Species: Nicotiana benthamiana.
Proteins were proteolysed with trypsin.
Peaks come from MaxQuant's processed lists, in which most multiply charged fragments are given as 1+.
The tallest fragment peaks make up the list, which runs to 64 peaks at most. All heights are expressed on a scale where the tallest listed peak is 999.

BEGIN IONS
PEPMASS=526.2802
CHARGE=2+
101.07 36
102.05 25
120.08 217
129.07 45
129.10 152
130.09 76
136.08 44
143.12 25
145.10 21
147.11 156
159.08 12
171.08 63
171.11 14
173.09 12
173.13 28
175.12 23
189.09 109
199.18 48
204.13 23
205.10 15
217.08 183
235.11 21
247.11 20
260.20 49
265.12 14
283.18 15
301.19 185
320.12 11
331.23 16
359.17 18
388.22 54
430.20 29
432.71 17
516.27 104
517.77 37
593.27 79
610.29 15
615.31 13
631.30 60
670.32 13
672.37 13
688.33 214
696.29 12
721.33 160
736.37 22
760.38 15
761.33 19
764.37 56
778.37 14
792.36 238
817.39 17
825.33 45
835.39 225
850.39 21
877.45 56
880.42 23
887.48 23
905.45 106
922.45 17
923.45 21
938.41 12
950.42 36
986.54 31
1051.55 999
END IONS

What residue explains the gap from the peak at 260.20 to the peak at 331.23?
They sit 71.03 apart, and that matches alanine (A) (residue mass 71.04).

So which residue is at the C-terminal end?
That is lysine (K).

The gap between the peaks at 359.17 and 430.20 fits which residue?
They sit 71.03 apart, and that matches alanine (A) (residue mass 71.04).

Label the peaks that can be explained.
{"147.11": "y1 +K", "260.20": "y2 +L", "331.23": "y3 +A", "359.17": "b3 +RSD", "430.20": "b4 +A", "593.27": "b5 +Y", "721.33": "b6 +Q", "792.36": "b7 +A", "905.45": "b8 +L", "129.10": "y1-H2O", "130.09": "y1-NH3", "764.37": "a7", "877.45": "a8", "517.77": "parent-NH3(2+)", "1051.55": "parent", "101.07": "immonium Q", "136.08": "immonium Y"}

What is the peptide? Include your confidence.
RSDAYQALK
Probability correct: 99%

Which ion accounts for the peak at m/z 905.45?
m/z: 905.45 | Ion: b8 | Description: the first 8 residues (RSDAYQAL), charge 1+

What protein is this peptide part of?
THO complex subunit 4D-like (LOC104238622, A0A1U7XNZ1, Nicotiana sylvestris), residues 147 to 155; the same sequence is also encoded elsewhere (other genes: 1).

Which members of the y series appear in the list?
y1, y2 and y3.